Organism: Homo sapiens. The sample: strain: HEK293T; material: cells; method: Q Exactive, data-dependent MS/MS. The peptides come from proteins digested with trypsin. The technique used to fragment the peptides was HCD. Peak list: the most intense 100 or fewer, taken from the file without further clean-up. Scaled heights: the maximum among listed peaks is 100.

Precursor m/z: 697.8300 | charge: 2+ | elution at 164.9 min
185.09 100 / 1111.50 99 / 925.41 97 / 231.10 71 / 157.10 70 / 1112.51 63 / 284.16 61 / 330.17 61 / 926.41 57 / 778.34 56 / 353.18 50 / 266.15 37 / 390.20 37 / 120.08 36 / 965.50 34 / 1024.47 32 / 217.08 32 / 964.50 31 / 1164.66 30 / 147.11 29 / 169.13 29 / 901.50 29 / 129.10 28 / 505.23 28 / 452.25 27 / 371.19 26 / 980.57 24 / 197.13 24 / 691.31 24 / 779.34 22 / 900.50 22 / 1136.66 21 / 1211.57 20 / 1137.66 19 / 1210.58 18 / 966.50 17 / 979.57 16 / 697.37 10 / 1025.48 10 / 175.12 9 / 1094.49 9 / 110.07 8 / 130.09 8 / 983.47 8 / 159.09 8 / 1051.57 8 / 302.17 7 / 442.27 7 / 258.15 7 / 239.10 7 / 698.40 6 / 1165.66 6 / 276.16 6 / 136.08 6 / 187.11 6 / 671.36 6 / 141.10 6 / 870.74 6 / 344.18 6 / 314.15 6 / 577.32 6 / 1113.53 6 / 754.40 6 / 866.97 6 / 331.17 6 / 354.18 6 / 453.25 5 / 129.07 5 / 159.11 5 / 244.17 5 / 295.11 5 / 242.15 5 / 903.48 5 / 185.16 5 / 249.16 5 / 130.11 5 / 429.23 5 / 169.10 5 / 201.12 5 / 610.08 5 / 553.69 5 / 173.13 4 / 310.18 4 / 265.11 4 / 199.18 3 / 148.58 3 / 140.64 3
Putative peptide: SPVSVFSWDNEK
Match confidence: 0.90
Mods: none; Cleavages seen: 10 of 11; Taxon: Homo sapiens; Precursor neutral mass: 1393.645 Da
Labelled peaks: 185.09 b_2; 1111.50 y_9; 925.41 y_7; 157.10 a_2; 1112.51 y_9+i; 284.16 b_3; 926.41 y_7+i; 778.34 y_6; 353.18 b_4-18; 266.15 b_3-18; 390.20 y_3; 120.08 immonium F; 147.11 y_1; 169.13 int PV-28; 129.10 y_1-18; 505.23 y_4; 452.25 b_5-18; 371.19 b_4; 197.13 int PV; 691.31 y_5; 779.34 y_6+i; 1211.57 y_10+i; 1210.58 y_10; 1094.49 y_9-17; 130.09 y_1-17; 159.09 immonium W; 258.15 y_2-18; 276.16 y_2; 187.11 int VS; 159.11 int VS-28; 130.11 y_1-18+i; 169.10 int VS-18